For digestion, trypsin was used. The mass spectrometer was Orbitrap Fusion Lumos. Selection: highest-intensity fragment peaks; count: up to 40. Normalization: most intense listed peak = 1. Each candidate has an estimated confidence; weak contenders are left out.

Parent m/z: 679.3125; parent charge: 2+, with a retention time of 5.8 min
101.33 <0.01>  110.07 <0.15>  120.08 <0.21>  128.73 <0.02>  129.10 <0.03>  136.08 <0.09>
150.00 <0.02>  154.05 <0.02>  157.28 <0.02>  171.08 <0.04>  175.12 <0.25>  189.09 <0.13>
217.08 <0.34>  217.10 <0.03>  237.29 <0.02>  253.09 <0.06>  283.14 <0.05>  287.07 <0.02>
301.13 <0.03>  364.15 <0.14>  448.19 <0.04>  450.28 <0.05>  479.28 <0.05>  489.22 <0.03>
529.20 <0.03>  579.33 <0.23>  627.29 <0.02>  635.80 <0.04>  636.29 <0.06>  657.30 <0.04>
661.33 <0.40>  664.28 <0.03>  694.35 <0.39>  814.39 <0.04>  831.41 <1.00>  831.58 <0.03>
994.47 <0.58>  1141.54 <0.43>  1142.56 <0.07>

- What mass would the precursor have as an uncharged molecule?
  Subtract 1.00728 from the m/z and multiply the result by 2: 1356.610 Da.

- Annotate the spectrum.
  831.41,y(6)
994.47,y(7)
1141.54,y(8)
694.35,y(5)
217.08,b(2)
175.12,y(1)
579.33,y(4)
120.08,immonium F
110.07,immonium H
364.15,b(3)
189.09,a(2)
136.08,immonium Y
253.09,int(HD)
450.28,y(3)
814.39,y(6)-NH3
635.80,y(9)^2+
529.20,int(HDEF)
301.13,int(YH)
489.22,y(7)-NH3^2+
627.29,y(9)-NH3^2+

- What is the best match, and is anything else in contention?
  1. SEFYHDEFKR, secure

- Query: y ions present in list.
  y1, y3, y4, y5, y6, y7, y8 and y9.

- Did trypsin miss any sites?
  1 altogether: after K9.